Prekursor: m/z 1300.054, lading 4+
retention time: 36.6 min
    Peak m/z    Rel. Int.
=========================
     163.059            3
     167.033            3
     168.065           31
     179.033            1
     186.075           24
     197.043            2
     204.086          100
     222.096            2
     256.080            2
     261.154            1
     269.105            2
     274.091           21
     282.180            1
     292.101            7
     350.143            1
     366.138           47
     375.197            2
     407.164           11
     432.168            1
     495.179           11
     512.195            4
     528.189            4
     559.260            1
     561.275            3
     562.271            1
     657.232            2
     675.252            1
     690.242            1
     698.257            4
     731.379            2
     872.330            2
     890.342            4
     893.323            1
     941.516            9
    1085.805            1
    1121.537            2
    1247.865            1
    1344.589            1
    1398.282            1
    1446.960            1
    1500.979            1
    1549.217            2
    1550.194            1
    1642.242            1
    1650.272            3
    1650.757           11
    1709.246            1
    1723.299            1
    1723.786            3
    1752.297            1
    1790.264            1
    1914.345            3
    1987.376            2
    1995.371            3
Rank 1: unknown

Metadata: Digestion of the proteins employed trypsin. Spectra were acquired by HCD fragmentation.